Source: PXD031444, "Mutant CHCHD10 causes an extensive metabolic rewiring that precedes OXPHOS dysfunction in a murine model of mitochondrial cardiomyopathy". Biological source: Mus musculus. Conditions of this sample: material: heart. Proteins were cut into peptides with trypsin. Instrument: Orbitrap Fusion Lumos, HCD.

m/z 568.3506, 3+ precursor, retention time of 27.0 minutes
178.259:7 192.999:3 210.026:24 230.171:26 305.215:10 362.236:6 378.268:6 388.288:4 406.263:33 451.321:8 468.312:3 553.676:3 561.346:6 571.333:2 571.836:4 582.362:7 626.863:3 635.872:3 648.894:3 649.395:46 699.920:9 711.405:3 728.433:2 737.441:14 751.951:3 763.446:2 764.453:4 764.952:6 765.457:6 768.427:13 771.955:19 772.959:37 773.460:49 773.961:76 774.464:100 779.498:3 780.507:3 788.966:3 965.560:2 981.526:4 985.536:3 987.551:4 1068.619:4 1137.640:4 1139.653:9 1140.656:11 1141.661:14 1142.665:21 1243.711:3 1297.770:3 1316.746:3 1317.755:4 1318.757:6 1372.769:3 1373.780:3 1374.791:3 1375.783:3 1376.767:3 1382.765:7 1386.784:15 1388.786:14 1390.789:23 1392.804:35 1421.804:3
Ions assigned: 451.32 is y1; 582.36 is y2; 711.41 is y3; 768.43 is y4; 649.40 is y6++; 406.26 is b1; 468.31 is b3++; 561.35 is b5++; 626.86 is b6++; 378.27 is a1; 305.22 is tag ion
Sequence: [TMTpro]-TPK[TMTpro]GEMK[TMTpro]
Confidence: near certain, 99%
Mods: a TMTpro tag on the N-terminus, a TMTpro tag on K3 and a TMTpro tag on K7
Elemental formula: C57[13C]21H134N12[15N]6O20S
Calculated monoisotopic mass: 1702.0269 Da
Precursor mass error: +1.8 ppm
Source protein: Myosin light chain 3 (Myl3, P09542)
Position in protein: 73-79
Organism: Mus musculus
Measured neutral mass: 1702.030 Da